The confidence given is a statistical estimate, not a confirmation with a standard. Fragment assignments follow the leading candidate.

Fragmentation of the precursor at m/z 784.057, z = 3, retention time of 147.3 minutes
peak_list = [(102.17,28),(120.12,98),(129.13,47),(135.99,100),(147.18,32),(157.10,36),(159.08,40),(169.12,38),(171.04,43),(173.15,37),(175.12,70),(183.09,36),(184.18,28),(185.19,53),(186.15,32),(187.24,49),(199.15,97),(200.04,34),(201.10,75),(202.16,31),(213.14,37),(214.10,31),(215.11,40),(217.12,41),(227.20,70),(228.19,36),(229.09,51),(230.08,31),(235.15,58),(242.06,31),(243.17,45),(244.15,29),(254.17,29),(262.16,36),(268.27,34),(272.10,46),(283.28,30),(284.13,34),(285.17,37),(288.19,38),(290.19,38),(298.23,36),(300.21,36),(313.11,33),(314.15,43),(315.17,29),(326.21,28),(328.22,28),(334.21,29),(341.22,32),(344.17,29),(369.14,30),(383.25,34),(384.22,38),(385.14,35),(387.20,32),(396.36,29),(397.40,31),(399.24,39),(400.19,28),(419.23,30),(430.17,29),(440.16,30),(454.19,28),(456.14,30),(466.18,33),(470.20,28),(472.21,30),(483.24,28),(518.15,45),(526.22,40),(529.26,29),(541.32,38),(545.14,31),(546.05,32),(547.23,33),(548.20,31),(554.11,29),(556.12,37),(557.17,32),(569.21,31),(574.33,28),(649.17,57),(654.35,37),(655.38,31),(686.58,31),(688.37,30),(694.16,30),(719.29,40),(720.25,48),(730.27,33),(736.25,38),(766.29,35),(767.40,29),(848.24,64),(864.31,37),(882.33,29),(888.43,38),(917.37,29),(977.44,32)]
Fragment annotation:
ion	m/z
y1	175.12
y2	290.19
y3	419.23
y4	518.15
y5	649.17
y6	720.25
y7	848.24
y16(2+)	882.33
b2	227.20
b3	314.15
a2	199.15
imm. W	159.08
Peptide call: LISWSAM(+15.99)ANVATQLQAMVEDR
Assignment confidence: weak, 60%
Runners-up: LISWSAMANVATQLQAM(+15.99)VEDR - very weak, 35%
Localization is not certain.
Protein match: Uncharacterized protein (SPN3US_0134, G5DEM7); Location: 37-57; Organism: Salmonella phage; Precursor neutral mass: 2349.149 Da

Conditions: The sample derives from Salmonella phage SPN3US. Conditions of this sample: material: cells; medium: M9CA medium with glucose. The digest was prepared with trypsin. MS instrument: Orbitrap Fusion Lumos. Fragment tolerance: 0.5 m/z.